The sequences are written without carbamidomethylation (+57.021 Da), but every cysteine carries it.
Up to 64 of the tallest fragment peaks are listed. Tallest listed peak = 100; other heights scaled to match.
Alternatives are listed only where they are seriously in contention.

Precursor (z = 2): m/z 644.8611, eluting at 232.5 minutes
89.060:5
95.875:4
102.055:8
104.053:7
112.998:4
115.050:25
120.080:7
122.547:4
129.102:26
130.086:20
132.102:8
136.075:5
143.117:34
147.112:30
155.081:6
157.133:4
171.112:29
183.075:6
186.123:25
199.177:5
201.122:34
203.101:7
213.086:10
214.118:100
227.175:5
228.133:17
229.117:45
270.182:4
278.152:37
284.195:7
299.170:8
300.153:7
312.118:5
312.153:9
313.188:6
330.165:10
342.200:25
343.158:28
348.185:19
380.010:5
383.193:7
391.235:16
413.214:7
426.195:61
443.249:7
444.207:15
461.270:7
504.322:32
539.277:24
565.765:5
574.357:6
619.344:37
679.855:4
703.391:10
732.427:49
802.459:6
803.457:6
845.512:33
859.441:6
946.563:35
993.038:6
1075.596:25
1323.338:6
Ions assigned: 147.112 y1 +K | 278.152 y2 +M | 391.235 y3 +I | 504.322 y4 +L | 619.344 y5 +D | 732.427 y6 +L | 845.512 y7 +L | 946.563 y8 +T | 1075.596 y9 +E | 115.050 b1 +[Carbamyl]-A | 214.118 b2 +V | 343.158 b3 +E | 444.207 b4 +T | 129.102 y1-H2O | 130.086 y1-NH3 | 426.195 b4-H2O | 539.277 b5-H2O | 186.123 a2 | 199.177 internal-LL-CO | 201.122 internal-VE-CO | 227.175 internal-LL | 229.117 internal-VE | 312.153 internal-VET-H2O | 330.165 internal-VET | 342.200 internal-LLD | 443.249 internal-VETL | 102.055 E immonium | 104.053 M immonium
Possible sequences:
1) [Carbamyl]-AVETLLDLIMK: 0.99
Modifications: carbamylation on the N-terminus
Elemental formula: C57H101N13O18S
Calculated monoisotopic mass: 1287.7108 Da
Intensity explained: 73%
Cleavages seen: 10 of 10
Protein's organism: Homo sapiens
Precursor neutral mass: 1287.708 Da
Residues whose order the peaks leave open: none

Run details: The analysed material came from Homo sapiens. The sample: material: glioblastoma cell line cells. Fragmentation | HCD.